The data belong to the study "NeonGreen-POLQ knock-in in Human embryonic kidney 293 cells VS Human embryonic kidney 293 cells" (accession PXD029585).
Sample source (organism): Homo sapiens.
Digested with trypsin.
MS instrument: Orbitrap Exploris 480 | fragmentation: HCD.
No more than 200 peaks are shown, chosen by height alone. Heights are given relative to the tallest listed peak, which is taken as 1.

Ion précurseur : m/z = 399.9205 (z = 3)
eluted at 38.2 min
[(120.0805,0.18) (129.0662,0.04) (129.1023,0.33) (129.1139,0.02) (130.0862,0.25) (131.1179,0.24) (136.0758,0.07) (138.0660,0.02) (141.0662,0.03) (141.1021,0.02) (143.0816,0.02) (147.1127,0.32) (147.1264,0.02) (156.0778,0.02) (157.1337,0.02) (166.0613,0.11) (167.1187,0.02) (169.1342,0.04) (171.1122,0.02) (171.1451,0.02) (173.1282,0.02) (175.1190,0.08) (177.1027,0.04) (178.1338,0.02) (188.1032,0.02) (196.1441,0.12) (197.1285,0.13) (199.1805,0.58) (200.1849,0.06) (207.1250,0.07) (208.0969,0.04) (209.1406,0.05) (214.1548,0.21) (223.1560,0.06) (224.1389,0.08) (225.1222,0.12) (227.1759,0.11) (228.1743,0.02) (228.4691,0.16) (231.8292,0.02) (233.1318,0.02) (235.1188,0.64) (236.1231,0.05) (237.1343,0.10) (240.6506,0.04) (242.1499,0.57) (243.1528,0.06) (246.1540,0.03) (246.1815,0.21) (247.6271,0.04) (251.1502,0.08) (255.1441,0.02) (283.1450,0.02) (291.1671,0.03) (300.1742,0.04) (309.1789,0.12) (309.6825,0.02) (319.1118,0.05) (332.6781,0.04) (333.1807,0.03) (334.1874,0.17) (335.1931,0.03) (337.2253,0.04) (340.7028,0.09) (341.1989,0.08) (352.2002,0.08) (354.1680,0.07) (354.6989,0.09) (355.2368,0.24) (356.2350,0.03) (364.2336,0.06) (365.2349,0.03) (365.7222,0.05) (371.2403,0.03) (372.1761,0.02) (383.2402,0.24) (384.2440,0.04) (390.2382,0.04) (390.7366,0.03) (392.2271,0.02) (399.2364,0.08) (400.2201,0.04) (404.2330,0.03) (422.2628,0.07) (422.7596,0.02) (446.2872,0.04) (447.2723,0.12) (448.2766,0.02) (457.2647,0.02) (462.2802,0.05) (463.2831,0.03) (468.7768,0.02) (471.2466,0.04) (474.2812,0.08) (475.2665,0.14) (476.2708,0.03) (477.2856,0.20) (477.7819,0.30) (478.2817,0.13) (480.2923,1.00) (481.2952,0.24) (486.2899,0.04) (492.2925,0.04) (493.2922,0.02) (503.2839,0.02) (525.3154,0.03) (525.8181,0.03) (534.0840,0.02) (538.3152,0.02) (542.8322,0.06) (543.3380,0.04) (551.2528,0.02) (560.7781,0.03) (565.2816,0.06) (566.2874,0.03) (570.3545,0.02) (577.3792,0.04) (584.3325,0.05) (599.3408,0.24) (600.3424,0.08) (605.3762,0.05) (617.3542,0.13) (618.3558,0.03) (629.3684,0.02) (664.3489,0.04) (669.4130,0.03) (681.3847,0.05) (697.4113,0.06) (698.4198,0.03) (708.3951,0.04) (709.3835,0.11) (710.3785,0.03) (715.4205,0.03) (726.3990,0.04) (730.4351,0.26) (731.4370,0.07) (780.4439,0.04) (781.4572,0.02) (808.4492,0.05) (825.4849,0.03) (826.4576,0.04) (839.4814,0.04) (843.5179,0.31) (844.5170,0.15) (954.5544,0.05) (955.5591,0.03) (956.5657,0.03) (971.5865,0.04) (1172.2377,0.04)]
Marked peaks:
y1-H2O: 129.1023
y1-NH3: 130.0862
y1: 147.1127
a2: 199.1805
a2 isotope: 200.1849
internal HP-CO: 207.1250
internal HV-CO: 209.1406
internal LQ-CO: 214.1548
internal LH-CO: 223.1560
b2: 227.1759
internal HP: 235.1188
internal HP isotope: 236.1231
internal HV: 237.1343
y4++: 240.6506
internal LQ: 242.1499
internal LQ isotope: 243.1528
y2: 246.1815
internal LH: 251.1502
y5++: 309.1789
y5++ isotope: 309.6825
internal PHV: 334.1874
internal PHV isotope: 335.1931
b3-H2O: 337.2253
b3: 355.2368
internal LLH: 364.2336
internal LLH isotope: 365.2349
y6++: 365.7222
internal HPH: 372.1761
y3: 383.2402
y3 isotope: 384.2440
y7++: 422.2628
y4-H2O: 462.2802
y4-H2O isotope: 463.2831
internal HPHV: 471.2466
y8-NH3++: 477.7819
y8-NH3++ isotope: 478.2817
y4: 480.2923
y4 isotope: 481.2952
y8++: 486.2899
internal QLLH: 492.2925
internal QLLH isotope: 493.2922
y9++: 542.8322
y9++ isotope: 543.3380
y5: 617.3542
y5 isotope: 618.3558
y6: 730.4351
y6 isotope: 731.4370
y7: 843.5179
y7 isotope: 844.5170
y8-NH3: 954.5544
y8-NH3 isotope: 955.5591
y8-NH3 2nd isotope: 956.5657
y8: 971.5865
Match: ILQLLHPHVK, 0.99
Mods: none; Calculated monoisotopic mass: 1196.7394 Da; Matched intensity: 62%; Backbone bonds with an ion: 9 of 9; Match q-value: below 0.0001; Protein match: Microprocessor complex subunit DGCR8 (DGCR8, Q8WYQ5); Protein positions: 680-689; Protein's organism: Homo sapiens; Neutral mass: 1196.740 Da; Order taken from the database: none